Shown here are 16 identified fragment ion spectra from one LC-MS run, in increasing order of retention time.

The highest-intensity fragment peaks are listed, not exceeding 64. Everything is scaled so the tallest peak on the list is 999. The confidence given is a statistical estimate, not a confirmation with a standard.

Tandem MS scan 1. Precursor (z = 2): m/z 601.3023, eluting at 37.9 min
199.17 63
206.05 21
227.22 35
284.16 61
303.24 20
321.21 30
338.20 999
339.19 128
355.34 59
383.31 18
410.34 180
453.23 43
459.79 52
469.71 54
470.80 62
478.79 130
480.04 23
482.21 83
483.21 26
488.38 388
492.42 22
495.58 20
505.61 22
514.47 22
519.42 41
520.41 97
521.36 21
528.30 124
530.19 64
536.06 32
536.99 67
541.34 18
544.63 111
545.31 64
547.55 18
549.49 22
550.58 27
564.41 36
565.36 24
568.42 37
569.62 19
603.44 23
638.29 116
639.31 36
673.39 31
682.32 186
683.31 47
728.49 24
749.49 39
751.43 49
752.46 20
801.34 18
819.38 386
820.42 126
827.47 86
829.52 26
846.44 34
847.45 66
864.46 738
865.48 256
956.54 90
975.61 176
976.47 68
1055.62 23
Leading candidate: LIGVHNDDYR
Confidence in the match: near certain
Chemical formula: C52H80N16O17
Monoisotopic mass: 1200.5887 Da
Explained intensity: 72%
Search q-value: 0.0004
Species: Mesomycoplasma hyopneumoniae
Neutral mass: 1200.590 Da
Matched peaks:
199.17	a2+
227.22	b2+
284.16	b3+
321.21	y2-NH3+
338.20	y2+
355.34	a4+
383.31	b4+
410.34	y6++
453.23	y3+
459.79	y7++
488.38	y8++
520.41	b5+
521.36	b5+ iso1
544.63	y9++
568.42	y4+
682.32	y5+
683.31	y5+ iso1
749.49	b7+
801.34	y6-H2O+
819.38	y6+
820.42	y6+ iso1
846.44	b8-H2O+
847.45	b8-NH3+
864.46	b8+
865.48	b8+ iso1
975.61	y8+
976.47	y8+ iso1

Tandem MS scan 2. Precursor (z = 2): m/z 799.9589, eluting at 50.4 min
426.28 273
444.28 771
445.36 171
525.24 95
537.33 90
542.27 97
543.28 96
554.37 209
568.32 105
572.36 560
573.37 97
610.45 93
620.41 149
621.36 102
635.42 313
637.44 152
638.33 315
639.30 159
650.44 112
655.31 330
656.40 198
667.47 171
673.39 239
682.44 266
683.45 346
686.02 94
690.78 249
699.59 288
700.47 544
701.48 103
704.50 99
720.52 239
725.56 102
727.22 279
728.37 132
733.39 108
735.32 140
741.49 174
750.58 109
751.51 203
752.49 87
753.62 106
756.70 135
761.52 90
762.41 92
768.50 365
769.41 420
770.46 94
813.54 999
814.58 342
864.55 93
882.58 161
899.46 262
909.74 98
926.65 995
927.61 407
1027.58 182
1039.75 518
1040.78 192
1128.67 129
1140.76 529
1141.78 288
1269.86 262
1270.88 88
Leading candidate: SNQETLILQKPTVK
Confidence in the match: near certain
Chemical formula: C70H123N19O23
Monoisotopic mass: 1597.9039 Da
Explained intensity: 68%
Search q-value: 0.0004
Species: Mesomycoplasma hyopneumoniae
Neutral mass: 1597.903 Da
Matched peaks:
426.28	y4-H2O+
444.28	y4+
445.36	y4+ iso1
542.27	b5-H2O+
554.37	y5-H2O+
572.36	y5+
573.37	y5+ iso1
635.42	y11++
655.31	b6-H2O+
673.39	b6+
682.44	y6-H2O+
683.45	y6-NH3+
699.59	y12++
700.47	y6+
701.48	y6+ iso1
756.70	y13++
769.41	b7-NH3+
770.46	b7-NH3+ iso1
813.54	y7+
814.58	y7+ iso1
882.58	b8-NH3+
899.46	b8+
926.65	y8+
927.61	y8+ iso1
1027.58	b9+
1039.75	y9+
1040.78	y9+ iso1
1140.76	y10+
1141.78	y10+ iso1
1269.86	y11+
1270.88	y11+ iso1

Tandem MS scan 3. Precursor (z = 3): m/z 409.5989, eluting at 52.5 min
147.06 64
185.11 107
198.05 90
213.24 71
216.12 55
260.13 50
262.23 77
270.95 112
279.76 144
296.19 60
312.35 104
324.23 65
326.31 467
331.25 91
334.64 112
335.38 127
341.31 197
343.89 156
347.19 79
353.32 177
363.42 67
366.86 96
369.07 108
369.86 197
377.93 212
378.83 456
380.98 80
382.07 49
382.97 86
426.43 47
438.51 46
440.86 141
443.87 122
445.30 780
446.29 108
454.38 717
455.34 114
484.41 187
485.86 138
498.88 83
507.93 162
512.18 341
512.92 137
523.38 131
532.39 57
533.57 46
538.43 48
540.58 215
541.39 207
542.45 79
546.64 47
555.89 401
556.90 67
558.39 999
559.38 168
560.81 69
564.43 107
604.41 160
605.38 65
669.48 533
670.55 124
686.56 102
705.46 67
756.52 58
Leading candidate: KVIISQINAIK
Confidence in the match: near certain
Chemical formula: C56H103N15O15
Monoisotopic mass: 1225.7758 Da
Explained intensity: 53%
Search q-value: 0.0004
Species: Mesomycoplasma hyopneumoniae
Neutral mass: 1225.775 Da
Matched peaks:
147.06	y1+
260.13	y2+
262.23	b5-H2O++
279.76	y5++
324.23	b3-NH3+
326.31	b6-H2O++
331.25	y3+
335.38	b6++
341.31	b3+
343.89	y6++
382.97	b7-H2O++
443.87	y8++
445.30	y4+
446.29	y4+ iso1
454.38	b4+
455.34	b4+ iso1
484.41	b9++
523.38	b5-H2O+
558.39	y5+
559.38	y5+ iso1
669.48	b6+
670.55	b6+ iso1
686.56	y6+

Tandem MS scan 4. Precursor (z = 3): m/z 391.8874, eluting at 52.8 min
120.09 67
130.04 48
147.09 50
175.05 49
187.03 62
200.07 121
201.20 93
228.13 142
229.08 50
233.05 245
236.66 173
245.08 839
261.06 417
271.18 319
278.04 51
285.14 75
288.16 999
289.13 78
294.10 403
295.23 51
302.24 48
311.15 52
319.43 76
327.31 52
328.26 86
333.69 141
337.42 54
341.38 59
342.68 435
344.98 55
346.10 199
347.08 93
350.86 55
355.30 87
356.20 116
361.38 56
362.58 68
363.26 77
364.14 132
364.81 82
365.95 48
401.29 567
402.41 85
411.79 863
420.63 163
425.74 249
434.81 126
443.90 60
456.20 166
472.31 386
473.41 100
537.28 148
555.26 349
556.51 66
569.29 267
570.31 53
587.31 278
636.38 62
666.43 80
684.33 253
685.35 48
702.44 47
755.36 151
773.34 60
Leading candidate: EKTDIDAIIR
Confidence in the match: near certain
Chemical formula: C50H88N14O18
Monoisotopic mass: 1172.6401 Da
Explained intensity: 46%
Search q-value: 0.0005
Species: Mesomycoplasma hyopneumoniae
Neutral mass: 1172.640 Da
Matched peaks:
175.05	y1+
236.66	y4++
271.18	y2-NH3+
288.16	y2+
294.10	b5++ or y5++
342.68	b6-H2O++
350.86	y6++
401.29	y3+
402.41	y3+ iso1
434.81	b8-H2O++
443.90	b8++
456.20	b4-H2O+
472.31	y4+
473.41	y4+ iso1
569.29	b5-H2O+ or y5-H2O+
587.31	y5+ or b5+
684.33	b6-H2O+
685.35	b6-H2O+ iso1
702.44	b6+
755.36	b7-H2O+
773.34	b7+

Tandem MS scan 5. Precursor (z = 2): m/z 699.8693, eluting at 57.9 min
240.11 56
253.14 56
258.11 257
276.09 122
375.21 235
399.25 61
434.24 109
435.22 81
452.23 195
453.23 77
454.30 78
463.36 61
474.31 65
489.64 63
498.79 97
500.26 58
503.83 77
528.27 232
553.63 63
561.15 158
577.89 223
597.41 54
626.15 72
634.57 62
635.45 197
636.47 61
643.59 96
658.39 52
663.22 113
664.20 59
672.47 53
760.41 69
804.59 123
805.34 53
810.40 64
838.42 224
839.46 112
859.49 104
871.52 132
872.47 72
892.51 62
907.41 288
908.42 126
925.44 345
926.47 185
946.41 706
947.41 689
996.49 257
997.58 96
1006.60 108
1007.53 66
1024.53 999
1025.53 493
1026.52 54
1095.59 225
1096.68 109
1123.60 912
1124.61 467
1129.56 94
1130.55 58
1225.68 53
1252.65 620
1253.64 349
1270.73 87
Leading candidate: IREEYFSVVEK
Confidence in the match: near certain
Chemical formula: C64H99N15O20
Monoisotopic mass: 1397.7191 Da
Explained intensity: 62%
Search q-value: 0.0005
Species: Mesomycoplasma hyopneumoniae
Neutral mass: 1397.724 Da
Matched peaks:
253.14	b2-NH3+
258.11	y2-H2O+
276.09	y2+
375.21	y3+
399.25	b3+
474.31	y4+
500.26	a4+
528.27	b4+
643.59	y10++
810.40	a6+
838.42	b6+
839.46	b6+ iso1
871.52	y7+
872.47	y7+ iso1
907.41	b7-H2O+
925.44	b7+
926.47	b7+ iso1
996.49	a8+
1006.60	b8-H2O+
1024.53	b8+
1025.53	b8+ iso1
1095.59	a9+
1123.60	b9+
1124.61	b9+ iso1
1129.56	y9+
1130.55	y9+ iso1
1252.65	b10+
1253.64	b10+ iso1

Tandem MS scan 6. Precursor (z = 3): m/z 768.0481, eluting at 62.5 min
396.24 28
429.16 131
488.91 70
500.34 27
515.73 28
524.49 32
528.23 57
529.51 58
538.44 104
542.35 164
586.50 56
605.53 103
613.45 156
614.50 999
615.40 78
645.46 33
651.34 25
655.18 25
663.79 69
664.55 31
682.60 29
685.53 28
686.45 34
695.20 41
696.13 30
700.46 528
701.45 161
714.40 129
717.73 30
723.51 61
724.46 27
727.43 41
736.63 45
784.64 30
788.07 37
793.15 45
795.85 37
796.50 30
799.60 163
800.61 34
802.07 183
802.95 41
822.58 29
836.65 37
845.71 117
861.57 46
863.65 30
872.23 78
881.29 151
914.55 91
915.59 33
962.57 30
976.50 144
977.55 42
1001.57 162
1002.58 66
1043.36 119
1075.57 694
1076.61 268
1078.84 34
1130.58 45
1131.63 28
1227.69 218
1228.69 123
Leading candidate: LRNSDQFDVPESDVSAPNIAK
Confidence in the match: near certain
Chemical formula: C98H156N28O36
Monoisotopic mass: 2301.1237 Da
Explained intensity: 76%
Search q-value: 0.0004
Species: Mesomycoplasma hyopneumoniae
Neutral mass: 2301.122 Da
Matched peaks:
538.44	b9++
542.35	y5+
605.53	y12-H2O++
613.45	y6+
614.50	y12++
651.34	b11++
700.46	y7+
701.45	y7+ iso1
714.40	b6+
799.60	y8+
800.61	y8+ iso1
802.07	b14++
845.71	b15++
861.57	b7+
881.29	b16++
914.55	y9+
915.59	y9+ iso1
976.50	b8+
1001.57	y10+
1002.58	y10+ iso1
1043.36	b19++
1075.57	b9+
1076.61	b9+ iso1
1130.58	y11+
1131.63	y11+ iso1
1227.69	y12+
1228.69	y12+ iso1

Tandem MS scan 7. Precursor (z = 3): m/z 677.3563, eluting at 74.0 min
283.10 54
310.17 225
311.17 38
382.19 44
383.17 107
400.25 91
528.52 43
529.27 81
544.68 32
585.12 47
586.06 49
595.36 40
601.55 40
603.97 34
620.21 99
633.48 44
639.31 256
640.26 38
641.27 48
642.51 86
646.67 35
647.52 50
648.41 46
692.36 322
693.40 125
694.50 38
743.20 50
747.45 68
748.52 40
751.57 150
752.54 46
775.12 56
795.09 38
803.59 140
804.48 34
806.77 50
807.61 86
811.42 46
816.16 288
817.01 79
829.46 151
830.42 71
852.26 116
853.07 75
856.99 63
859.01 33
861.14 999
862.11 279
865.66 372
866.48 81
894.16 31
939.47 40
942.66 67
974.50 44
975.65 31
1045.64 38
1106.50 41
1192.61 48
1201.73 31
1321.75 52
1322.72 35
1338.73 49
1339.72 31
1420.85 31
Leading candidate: DGKVEFALNNLHPGLDYK
Confidence in the match: very likely
Chemical formula: C92H140N24O28
Monoisotopic mass: 2029.0269 Da
Explained intensity: 70%
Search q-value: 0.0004
Species: Mesomycoplasma hyopneumoniae
Neutral mass: 2029.047 Da
Matched peaks:
283.10	b3-H2O+
310.17	y2+
382.19	b4-H2O+
383.17	b4-NH3+
400.25	b4+
529.27	b5+
586.06	y10++
595.36	y5+
601.55	b11++
620.21	y16+++
639.31	y17+++
642.51	y11++
692.36	y6+
693.40	y6+ iso1
747.45	b7+
748.52	b7+ iso1
751.57	y13++
803.59	b15++
811.42	y7-H2O+
816.16	y14++
829.46	y7+
830.42	y7+ iso1
852.26	b16-H2O++
861.14	b16++
865.66	y15++
974.50	b9+
975.65	b9+ iso1
1201.73	b11+
1338.73	b12+
1339.72	b12+ iso1

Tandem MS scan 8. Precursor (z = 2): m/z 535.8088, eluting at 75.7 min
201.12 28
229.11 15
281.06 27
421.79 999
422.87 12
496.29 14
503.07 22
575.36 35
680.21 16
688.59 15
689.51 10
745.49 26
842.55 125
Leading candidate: DLPGIDIVTK
Confidence in the match: very likely
Chemical formula: C48H83N11O16
Monoisotopic mass: 1069.6019 Da
Explained intensity: 92%
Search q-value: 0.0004
Species: Mesomycoplasma hyopneumoniae
Neutral mass: 1069.603 Da
Matched peaks:
201.12	a2+
229.11	b2+
421.79	y8++
496.29	b5+
575.36	y5+
745.49	y7+
842.55	y8+

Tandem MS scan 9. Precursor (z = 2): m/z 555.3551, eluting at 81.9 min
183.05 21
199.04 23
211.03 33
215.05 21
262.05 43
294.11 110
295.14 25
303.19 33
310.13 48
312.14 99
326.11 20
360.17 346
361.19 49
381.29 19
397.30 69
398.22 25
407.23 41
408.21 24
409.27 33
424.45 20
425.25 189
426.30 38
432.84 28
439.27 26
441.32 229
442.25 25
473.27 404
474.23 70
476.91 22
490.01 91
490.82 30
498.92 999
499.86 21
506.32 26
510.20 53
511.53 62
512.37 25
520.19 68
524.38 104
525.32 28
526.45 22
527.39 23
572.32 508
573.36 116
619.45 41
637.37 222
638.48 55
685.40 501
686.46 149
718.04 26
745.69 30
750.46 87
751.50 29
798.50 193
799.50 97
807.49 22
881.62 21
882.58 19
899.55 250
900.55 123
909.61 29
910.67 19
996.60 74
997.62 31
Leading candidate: IPTLLVLGQR
Confidence in the match: near certain
Chemical formula: C51H92N14O13
Monoisotopic mass: 1108.6968 Da
Explained intensity: 84%
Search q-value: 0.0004
Species: Mesomycoplasma hyopneumoniae
Neutral mass: 1108.696 Da
Matched peaks:
183.05	a2+
211.03	b2+
294.11	b3-H2O+
303.19	y2+
312.14	b3+
360.17	y3+
361.19	y3+ iso1
397.30	a4+
407.23	b4-H2O+
425.25	b4+
426.30	b4+ iso1
441.32	y8-H2O++
473.27	y4+
474.23	y4+ iso1
490.01	y9-H2O++
498.92	y9++
572.32	y5+
573.36	y5+ iso1
619.45	b6-H2O+
637.37	b6+
638.48	b6+ iso1
685.40	y6+
686.46	y6+ iso1
750.46	b7+
751.50	b7+ iso1
798.50	y7+
799.50	y7+ iso1
807.49	b8+
881.62	y8-H2O+
899.55	y8+
900.55	y8+ iso1
996.60	y9+
997.62	y9+ iso1

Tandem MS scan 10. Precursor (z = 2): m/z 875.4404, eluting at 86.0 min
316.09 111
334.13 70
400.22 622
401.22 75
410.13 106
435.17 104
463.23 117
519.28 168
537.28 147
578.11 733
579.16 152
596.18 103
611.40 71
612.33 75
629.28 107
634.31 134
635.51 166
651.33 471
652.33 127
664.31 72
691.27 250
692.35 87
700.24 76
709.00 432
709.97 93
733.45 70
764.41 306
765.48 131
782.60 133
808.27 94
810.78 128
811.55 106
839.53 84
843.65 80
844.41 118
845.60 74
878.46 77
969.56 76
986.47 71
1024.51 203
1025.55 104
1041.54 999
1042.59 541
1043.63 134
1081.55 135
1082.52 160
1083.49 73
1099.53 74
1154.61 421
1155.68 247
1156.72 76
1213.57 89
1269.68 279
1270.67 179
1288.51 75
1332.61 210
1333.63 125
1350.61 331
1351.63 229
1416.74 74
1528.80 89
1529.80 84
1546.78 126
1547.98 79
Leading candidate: EGFFDLYNINHPVGK
Confidence in the match: very likely
Chemical formula: C82H116N20O23
Monoisotopic mass: 1748.8522 Da
Explained intensity: 81%
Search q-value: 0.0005
Species: Mesomycoplasma hyopneumoniae
Neutral mass: 1748.866 Da
Matched peaks:
316.09	b3-H2O+
334.13	b3+
400.22	y4+
401.22	y4+ iso1
463.23	b4-H2O+
519.28	y5-H2O+
537.28	y5+
578.11	b5-H2O+ or y10++
596.18	b5+
634.31	y6-NH3+
635.51	y11++
651.33	y6+
652.33	y6+ iso1
691.27	b6-H2O+
692.35	b6-H2O+ iso1
709.00	y12++
764.41	y7+
765.48	y7+ iso1
782.60	y13++
844.41	a7+
878.46	y8+
986.47	b8+
1024.51	y9-NH3+
1025.55	y9-NH3+ iso1
1041.54	y9+
1042.59	y9+ iso1
1081.55	b9-H2O+
1082.52	b9-NH3+
1083.49	b9-NH3+ iso1
1099.53	b9+
1154.61	y10+
1155.68	y10+ iso1
1213.57	b10+
1269.68	y11+
1270.67	y11+ iso1
1332.61	b11-H2O+
1333.63	b11-H2O+ iso1
1350.61	b11+
1351.63	b11+ iso1
1416.74	y12+
1546.78	b13+ or y13-NH3+

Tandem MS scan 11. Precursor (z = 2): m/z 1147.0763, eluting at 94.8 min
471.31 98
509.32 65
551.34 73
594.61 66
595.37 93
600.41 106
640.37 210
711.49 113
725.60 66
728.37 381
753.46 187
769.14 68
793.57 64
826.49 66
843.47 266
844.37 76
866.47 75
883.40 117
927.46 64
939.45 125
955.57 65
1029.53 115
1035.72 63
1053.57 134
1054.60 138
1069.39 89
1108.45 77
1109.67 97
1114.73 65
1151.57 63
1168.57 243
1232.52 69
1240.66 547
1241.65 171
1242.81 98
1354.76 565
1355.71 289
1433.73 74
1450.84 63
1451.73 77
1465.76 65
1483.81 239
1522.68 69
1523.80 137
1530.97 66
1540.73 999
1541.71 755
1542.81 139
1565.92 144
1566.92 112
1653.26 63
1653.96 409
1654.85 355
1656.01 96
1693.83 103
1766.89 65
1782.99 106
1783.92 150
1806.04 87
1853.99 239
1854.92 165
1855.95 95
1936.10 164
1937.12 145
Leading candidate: IGGLVAEIGENNPWDQELNPK
Confidence in the match: very likely
Chemical formula: C101H157N27O34
Monoisotopic mass: 2292.1386 Da
Explained intensity: 79%
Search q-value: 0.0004
Species: Mesomycoplasma hyopneumoniae
Neutral mass: 2292.138 Da
Matched peaks:
471.31	y4+
600.41	y5+
640.37	b7+
711.49	y6-NH3+
725.60	a8+
728.37	y6+
753.46	b8+
793.57	b9-NH3+
826.49	y7-NH3+
843.47	y7+
844.37	y7+ iso1
927.46	y16++
939.45	b10+
1029.53	y8+
1035.72	b11-H2O+
1053.57	b11+
1108.45	y9-H2O+
1109.67	y9-NH3+
1240.66	y10+
1241.65	y10+ iso1
1354.76	y11+
1355.71	y11+ iso1
1433.73	b14-NH3+
1450.84	b14+
1465.76	y12-H2O+
1483.81	y12+
1522.68	y13-H2O+
1523.80	y13-NH3+
1540.73	y13+
1541.71	y13+ iso1
1565.92	b15+
1566.92	b15+ iso1
1653.96	y14+
1654.85	y14+ iso1
1693.83	b16+
1782.99	y15+
1853.99	y16+
1854.92	y16+ iso1
1936.10	b18+
1937.12	b18+ iso1

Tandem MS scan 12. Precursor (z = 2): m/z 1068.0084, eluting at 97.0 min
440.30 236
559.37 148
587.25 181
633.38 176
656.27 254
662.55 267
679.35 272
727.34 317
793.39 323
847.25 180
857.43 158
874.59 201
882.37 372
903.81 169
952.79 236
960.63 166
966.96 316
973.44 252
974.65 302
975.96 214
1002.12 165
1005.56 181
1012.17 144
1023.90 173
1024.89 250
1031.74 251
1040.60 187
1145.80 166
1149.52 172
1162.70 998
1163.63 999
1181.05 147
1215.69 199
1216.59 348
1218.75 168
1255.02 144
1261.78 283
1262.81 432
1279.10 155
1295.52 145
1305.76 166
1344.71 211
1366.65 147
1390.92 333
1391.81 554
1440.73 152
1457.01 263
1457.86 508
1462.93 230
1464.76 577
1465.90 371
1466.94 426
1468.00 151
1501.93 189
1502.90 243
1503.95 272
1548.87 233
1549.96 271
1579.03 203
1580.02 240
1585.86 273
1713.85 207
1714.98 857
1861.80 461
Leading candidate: [-17.0265]-QNVDFSAEVNQQIQEFQK
Confidence in the match: near certain
Chemical formula: C93H139N25O33
Monoisotopic mass: 2133.9967 Da
Explained intensity: 27%
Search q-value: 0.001
Species: Mesomycoplasma hyopneumoniae
Neutral mass: 2134.002 Da
Matched peaks:
440.30	b4+
559.37	a5+
587.25	b5+
656.27	b6-H2O+
679.35	y5+
727.34	b7-H2O+
857.43	b8-NH3+
874.59	b8+
973.44	b9+
1162.70	y9+
1215.69	b11+
1261.78	y10+
1390.92	y11+
1457.01	b13+
1548.87	y13+
1549.96	y13+ iso1
1713.85	b15+

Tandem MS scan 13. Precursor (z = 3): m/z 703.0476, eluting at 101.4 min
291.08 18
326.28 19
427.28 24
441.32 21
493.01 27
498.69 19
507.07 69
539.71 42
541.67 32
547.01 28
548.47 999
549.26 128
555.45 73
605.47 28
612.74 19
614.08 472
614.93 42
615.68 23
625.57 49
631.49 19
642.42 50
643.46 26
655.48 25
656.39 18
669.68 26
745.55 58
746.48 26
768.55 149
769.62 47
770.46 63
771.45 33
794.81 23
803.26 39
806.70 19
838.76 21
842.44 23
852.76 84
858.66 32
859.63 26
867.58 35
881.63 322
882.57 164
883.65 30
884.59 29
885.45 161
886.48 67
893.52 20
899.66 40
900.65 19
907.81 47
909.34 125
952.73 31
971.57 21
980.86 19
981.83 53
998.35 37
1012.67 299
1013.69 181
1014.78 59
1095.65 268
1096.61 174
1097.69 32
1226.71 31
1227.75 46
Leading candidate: KLAIDNLIMPIDQSNFFK
Confidence in the match: near certain
Chemical formula: C97H155N23O27S
Monoisotopic mass: 2106.1183 Da
Explained intensity: 70%
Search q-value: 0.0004
Species: Mesomycoplasma hyopneumoniae
Neutral mass: 2106.121 Da
Matched peaks:
441.32	y3+
507.07	b9++
548.47	y9++
614.08	y10++
642.42	y5+
643.46	y5+ iso1
655.48	b6+
669.68	b12++
768.55	b7+
769.62	b7+ iso1
770.46	y6+
771.45	y6+ iso1
881.63	b8+
882.57	b8+ iso1
885.45	y7+
886.48	y7+ iso1
1012.67	b9+
1013.69	b9+ iso1
1095.65	y9+
1096.61	y9+ iso1
1226.71	y10+

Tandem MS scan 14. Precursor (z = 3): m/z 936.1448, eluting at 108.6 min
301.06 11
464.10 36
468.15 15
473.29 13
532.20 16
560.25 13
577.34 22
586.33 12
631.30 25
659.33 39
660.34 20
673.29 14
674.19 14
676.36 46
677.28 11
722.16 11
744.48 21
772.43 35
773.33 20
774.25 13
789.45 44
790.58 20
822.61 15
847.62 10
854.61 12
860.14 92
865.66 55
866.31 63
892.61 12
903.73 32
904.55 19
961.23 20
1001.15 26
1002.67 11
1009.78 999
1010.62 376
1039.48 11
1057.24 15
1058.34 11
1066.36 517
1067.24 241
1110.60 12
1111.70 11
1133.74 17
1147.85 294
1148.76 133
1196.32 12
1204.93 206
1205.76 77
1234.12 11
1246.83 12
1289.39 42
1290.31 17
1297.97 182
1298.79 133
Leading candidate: VIWNYLPDYSLANFANFSSSKLEK
Confidence in the match: very likely
Chemical formula: C132H192N30O38
Monoisotopic mass: 2805.4014 Da
Explained intensity: 61%
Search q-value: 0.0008
Species: Mesomycoplasma hyopneumoniae
Neutral mass: 2805.413 Da
Matched peaks:
659.33	b5-NH3+
660.34	b5-NH3+ iso1
676.36	b5+
677.28	b5+ iso1
772.43	b6-NH3+
773.33	b6-NH3+ iso1
789.45	b6+
790.58	b6+ iso1
865.66	y22+++
903.73	y16++
961.23	y17++
1009.78	y18++
1066.36	y19++
1147.85	y20++
1204.93	y21++
1297.97	y22++

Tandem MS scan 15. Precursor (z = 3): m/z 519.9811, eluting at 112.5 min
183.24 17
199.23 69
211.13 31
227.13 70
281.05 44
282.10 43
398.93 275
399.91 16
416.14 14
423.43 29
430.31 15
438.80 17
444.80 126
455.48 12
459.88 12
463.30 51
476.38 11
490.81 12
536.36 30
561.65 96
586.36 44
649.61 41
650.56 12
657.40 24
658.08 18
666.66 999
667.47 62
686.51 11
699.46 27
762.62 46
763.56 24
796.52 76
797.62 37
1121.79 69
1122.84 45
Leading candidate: LIPIPDLPLYYLK
Confidence in the match: near certain
Chemical formula: C79H124N14O18
Monoisotopic mass: 1556.9218 Da
Explained intensity: 79%
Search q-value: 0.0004
Species: Mesomycoplasma hyopneumoniae
Neutral mass: 1556.921 Da
Matched peaks:
199.23	a2+
227.13	b2+
398.93	y6++
423.43	y3+
561.65	y9++
586.36	y4+
649.61	b6+
650.56	b6+ iso1
657.40	y11-H2O++
666.66	y11++
699.46	y5+
762.62	b7+
763.56	b7+ iso1
796.52	y6+
797.62	y6+ iso1
1121.79	y9+
1122.84	y9+ iso1

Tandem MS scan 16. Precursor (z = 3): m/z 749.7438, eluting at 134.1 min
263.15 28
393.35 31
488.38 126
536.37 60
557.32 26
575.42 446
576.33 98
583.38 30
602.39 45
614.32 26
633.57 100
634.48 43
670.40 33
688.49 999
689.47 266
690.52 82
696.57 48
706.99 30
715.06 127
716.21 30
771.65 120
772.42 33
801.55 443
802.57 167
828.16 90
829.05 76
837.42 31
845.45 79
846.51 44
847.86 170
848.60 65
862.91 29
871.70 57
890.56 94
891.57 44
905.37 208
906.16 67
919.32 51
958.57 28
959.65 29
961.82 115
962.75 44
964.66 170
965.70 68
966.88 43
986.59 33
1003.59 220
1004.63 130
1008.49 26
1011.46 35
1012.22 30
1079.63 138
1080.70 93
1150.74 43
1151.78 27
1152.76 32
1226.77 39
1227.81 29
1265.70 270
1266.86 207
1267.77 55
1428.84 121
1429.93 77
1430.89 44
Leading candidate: EPVLDKPEIFDYIISLVEK
Confidence in the match: near certain
Chemical formula: C106H167N21O32
Monoisotopic mass: 2246.2086 Da
Explained intensity: 80%
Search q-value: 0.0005
Species: Mesomycoplasma hyopneumoniae
Neutral mass: 2246.210 Da
Matched peaks:
488.38	y4+
536.37	b5-H2O+
557.32	y5-H2O+
575.42	y5+
576.33	y5+ iso1
633.57	b11-H2O++
688.49	y6+
689.47	y6+ iso1
715.06	b12-H2O++
771.65	b13-H2O++
801.55	y7+
802.57	y7+ iso1
828.16	b14-H2O++
847.86	y14++
890.56	b8-H2O+
905.37	y15++
961.82	y16++
964.66	y8+
965.70	y8+ iso1
986.59	b17++
1003.59	b9-H2O+
1004.63	b9-H2O+ iso1
1079.63	y9+
1080.70	y9+ iso1
1150.74	b10-H2O+
1151.78	b10-H2O+ iso1
1226.77	y10+
1227.81	y10+ iso1
1265.70	b11-H2O+
1266.86	b11-H2O+ iso1
1428.84	b12-H2O+
1429.93	b12-H2O+ iso1

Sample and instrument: Species in the dataset: Mesomycoplasma hyopneumoniae 232 and Mycoplasma feriruminatoris. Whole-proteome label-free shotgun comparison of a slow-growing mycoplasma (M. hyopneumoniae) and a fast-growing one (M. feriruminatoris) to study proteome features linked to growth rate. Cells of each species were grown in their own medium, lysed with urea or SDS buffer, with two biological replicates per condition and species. Washed cell pellets lysed in urea or SDS (FASP) buffer, reduced, alkylated, digested with Lys-C then trypsin, C18 desalted; nanoLC C18 120 min gradient on LTQ-Orbitrap Velos Pro, positive DDA top-20 CID. For digestion, trypsin was used. The fragmentation method was CID, and the measurements were made on LTQ Orbitrap Velos. Fragment tolerance: 0.5 m/z.